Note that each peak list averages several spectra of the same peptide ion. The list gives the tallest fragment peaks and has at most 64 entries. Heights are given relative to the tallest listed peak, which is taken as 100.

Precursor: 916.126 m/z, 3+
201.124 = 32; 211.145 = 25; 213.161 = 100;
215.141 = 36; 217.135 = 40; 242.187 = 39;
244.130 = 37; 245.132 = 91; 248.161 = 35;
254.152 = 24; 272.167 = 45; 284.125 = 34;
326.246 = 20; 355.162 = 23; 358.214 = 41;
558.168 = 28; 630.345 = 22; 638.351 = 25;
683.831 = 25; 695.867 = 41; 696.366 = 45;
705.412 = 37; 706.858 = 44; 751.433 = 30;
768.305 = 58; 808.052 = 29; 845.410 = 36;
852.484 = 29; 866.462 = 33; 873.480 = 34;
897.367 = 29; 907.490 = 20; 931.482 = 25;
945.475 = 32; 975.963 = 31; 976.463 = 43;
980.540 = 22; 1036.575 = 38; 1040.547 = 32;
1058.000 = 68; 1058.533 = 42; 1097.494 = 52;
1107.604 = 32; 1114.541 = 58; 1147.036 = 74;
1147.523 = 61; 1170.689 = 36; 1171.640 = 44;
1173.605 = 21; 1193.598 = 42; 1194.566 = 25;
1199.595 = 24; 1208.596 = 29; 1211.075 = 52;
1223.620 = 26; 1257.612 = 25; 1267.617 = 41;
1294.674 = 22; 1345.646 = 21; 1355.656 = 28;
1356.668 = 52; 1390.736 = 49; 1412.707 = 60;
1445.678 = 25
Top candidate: IVIKVNEDEMYPGEAGIDIYNLTK and a sodium ion in place of a proton (+21.982 Da), position not fixed by the fragments 0.99
Protein match: DNA-directed RNA polymerase subunit beta (rpoB, P0A8V2)
Organism: Escherichia coli
Ion assignments:
201.124 = 32 "unassigned"; 211.145 = 25 "unassigned"; 213.161 = 100 "b2";
215.141 = 36 "unassigned"; 217.135 = 40 "unassigned"; 242.187 = 39 "unassigned";
244.130 = 37 "unassigned"; 245.132 = 91 "unassigned"; 248.161 = 35 "y2";
254.152 = 24 "unassigned"; 272.167 = 45 "unassigned"; 284.125 = 34 "PGE internal";
326.246 = 20 "b3"; 355.162 = 23 "PGEA internal"; 358.214 = 41 "unassigned";
558.168 = 28 "unassigned"; 630.345 = 22 "unassigned"; 638.351 = 25 "y5";
683.831 = 25 "unassigned"; 695.867 = 41 "y13^2"; 696.366 = 45 "y13^2 M+1";
705.412 = 37 "unassigned"; 706.858 = 44 "unassigned"; 751.433 = 30 "y6";
768.305 = 58 "unassigned"; 808.052 = 29 "unassigned"; 845.410 = 36 "y22^3";
852.484 = 29 "unassigned"; 866.462 = 33 "y7"; 873.480 = 34 "unassigned";
897.367 = 29 "unassigned"; 907.490 = 20 "unassigned"; 931.482 = 25 "unassigned";
945.475 = 32 "unassigned"; 975.963 = 31 "y17^2"; 976.463 = 43 "y17^2 M+1";
980.540 = 22 "unassigned"; 1036.575 = 38 "y9"; 1040.547 = 32 "unassigned";
1058.000 = 68 "unassigned"; 1058.533 = 42 "unassigned"; 1097.494 = 52 "y19^2";
1107.604 = 32 "y10"; 1114.541 = 58 "unassigned"; 1147.036 = 74 "y20^2";
1147.523 = 61 "y20^2 M+1"; 1170.689 = 36 "unassigned"; 1171.640 = 44 "unassigned";
1173.605 = 21 "unassigned"; 1193.598 = 42 "b10"; 1194.566 = 25 "unassigned";
1199.595 = 24 "unassigned"; 1208.596 = 29 "unassigned"; 1211.075 = 52 "y21^2";
1223.620 = 26 "unassigned"; 1257.612 = 25 "unassigned"; 1267.617 = 41 "y22^2";
1294.674 = 22 "unassigned"; 1345.646 = 21 "unassigned"; 1355.656 = 28 "unassigned";
1356.668 = 52 "b11"; 1390.736 = 49 "y13"; 1412.707 = 60 "unassigned";
1445.678 = 25 "unassigned"

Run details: Biological source: Escherichia coli. Ions fragmented via HCD.